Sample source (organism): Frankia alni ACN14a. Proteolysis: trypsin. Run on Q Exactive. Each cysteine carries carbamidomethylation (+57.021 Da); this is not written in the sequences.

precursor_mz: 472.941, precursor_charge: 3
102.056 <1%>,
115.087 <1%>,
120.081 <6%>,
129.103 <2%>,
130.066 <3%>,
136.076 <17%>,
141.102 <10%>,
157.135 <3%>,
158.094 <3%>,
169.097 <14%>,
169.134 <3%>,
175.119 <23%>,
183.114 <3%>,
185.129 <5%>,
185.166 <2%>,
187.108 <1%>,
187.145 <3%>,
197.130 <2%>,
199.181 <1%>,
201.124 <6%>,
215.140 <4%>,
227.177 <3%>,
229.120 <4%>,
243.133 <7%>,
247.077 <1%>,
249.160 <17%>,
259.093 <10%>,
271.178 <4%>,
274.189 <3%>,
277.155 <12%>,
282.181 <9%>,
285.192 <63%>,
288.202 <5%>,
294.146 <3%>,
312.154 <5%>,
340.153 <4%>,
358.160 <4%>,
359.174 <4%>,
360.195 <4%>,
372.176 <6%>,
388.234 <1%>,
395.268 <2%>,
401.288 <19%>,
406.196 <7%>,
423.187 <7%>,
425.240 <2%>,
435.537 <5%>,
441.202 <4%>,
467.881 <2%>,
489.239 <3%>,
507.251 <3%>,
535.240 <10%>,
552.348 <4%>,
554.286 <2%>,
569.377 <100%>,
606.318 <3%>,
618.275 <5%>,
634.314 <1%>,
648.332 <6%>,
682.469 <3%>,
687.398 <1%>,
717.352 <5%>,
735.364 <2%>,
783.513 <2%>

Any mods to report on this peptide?
Nope.

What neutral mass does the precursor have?
Taking the proton mass 1.00728 off the m/z and then multiplying by 3 gives 1415.801 Da.

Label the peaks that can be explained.
y1 = 175.119, y2 = 288.202, y3 = 401.288, y5 = 569.377, y5++ = 285.192, y6 = 682.469, y7 = 783.513, b2 = 277.155, b3 = 406.196, b4 = 535.240, b5 = 634.314, b6 = 735.364, y1-NH3 = 158.094, y2-NH3 = 271.178, y5-NH3 = 552.348, b6-H2O = 717.352, a2 = 249.160, a5 = 606.318, internal PA-CO = 141.102, internal AL-CO = 157.135, internal PA = 169.097, internal VT-H2O = 183.114, internal AL = 185.129, internal TL-CO = 187.145, internal TL-H2O = 197.130, internal LL-CO = 199.181, internal VT = 201.124, internal TL = 215.140, internal LL = 227.177, internal EV = 229.120, internal LE = 243.133, internal EE = 259.093, internal LPA = 282.181, internal EEV-H2O = 340.153, internal EEV = 358.160, internal LEE = 372.176, internal LPAL = 395.268, imm. E = 102.056, imm. Y = 136.076

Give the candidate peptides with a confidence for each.
YLEEVTLPALLR (0.99)

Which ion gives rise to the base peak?
The peak at m/z 569.377 comes from y5, that is, the last 5 residues (PALLR), charge 1+.

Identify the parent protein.
N5,N10-methylenetetrahydromethanopterin reductase-related protein (FRAAL4774, Q0RGH2), residues 189 to 200.